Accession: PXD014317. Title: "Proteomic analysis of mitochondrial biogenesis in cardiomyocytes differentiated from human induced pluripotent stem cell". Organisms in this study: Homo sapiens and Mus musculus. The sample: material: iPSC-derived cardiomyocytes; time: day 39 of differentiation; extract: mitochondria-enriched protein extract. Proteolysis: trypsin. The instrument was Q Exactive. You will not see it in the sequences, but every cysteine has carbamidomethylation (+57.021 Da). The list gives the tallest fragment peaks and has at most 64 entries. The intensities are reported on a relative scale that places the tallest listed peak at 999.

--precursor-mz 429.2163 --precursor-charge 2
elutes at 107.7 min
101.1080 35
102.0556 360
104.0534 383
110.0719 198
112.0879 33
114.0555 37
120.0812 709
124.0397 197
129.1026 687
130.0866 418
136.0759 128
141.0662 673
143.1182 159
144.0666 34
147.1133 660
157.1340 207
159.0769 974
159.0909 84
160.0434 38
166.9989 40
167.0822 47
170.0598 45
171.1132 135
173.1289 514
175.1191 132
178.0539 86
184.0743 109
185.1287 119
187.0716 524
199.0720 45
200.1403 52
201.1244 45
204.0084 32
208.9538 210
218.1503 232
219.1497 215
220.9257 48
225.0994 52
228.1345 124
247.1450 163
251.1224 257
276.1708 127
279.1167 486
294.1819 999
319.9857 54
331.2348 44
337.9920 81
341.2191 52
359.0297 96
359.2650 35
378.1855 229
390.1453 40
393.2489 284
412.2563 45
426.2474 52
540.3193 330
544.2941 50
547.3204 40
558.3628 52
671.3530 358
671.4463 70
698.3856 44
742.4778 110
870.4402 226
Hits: {"GEMFVFK": "secure"}
Modifications: none
Molecular formula: C41H60N8O10S
Precursor error: +3.2 ppm
Intensity explained: 62%
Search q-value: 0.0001
Measured neutral mass: 856.418 Da
Order taken from the database: G1-E2
Assigned peaks:
101.1080 35 "imm K"
102.0556 360 "imm E"
104.0534 383 "imm M"
110.0719 198 "unassigned"
112.0879 33 "unassigned"
114.0555 37 "unassigned"
120.0812 709 "imm F"
124.0397 197 "unassigned"
129.1026 687 "y1-H2O"
130.0866 418 "y1-NH3"
136.0759 128 "unassigned"
141.0662 673 "unassigned"
143.1182 159 "unassigned"
144.0666 34 "unassigned"
147.1133 660 "y1"
157.1340 207 "unassigned"
159.0769 974 "a2"
159.0909 84 "unassigned"
160.0434 38 "unassigned"
166.9989 40 "unassigned"
167.0822 47 "unassigned"
170.0598 45 "unassigned"
171.1132 135 "unassigned"
173.1289 514 "unassigned"
175.1191 132 "unassigned"
178.0539 86 "unassigned"
184.0743 109 "unassigned"
185.1287 119 "unassigned"
187.0716 524 "b2"
199.0720 45 "unassigned"
200.1403 52 "unassigned"
201.1244 45 "unassigned"
204.0084 32 "unassigned"
208.9538 210 "unassigned"
218.1503 232 "unassigned"
219.1497 215 "int(FV-CO)"
220.9257 48 "unassigned"
225.0994 52 "unassigned"
228.1345 124 "unassigned"
247.1450 163 "int(FV)"
251.1224 257 "int(MF-CO)"
276.1708 127 "y2-H2O"
279.1167 486 "int(MF)"
294.1819 999 "y2"
319.9857 54 "unassigned"
331.2348 44 "unassigned"
337.9920 81 "unassigned"
341.2191 52 "unassigned"
359.0297 96 "unassigned"
359.2650 35 "unassigned"
378.1855 229 "int(MFV)"
390.1453 40 "unassigned"
393.2489 284 "y3"
412.2563 45 "unassigned"
426.2474 52 "unassigned"
540.3193 330 "y4"
544.2941 50 "unassigned"
547.3204 40 "unassigned"
558.3628 52 "unassigned"
671.3530 358 "y5"
671.4463 70 "unassigned"
698.3856 44 "unassigned"
742.4778 110 "unassigned"
870.4402 226 "unassigned"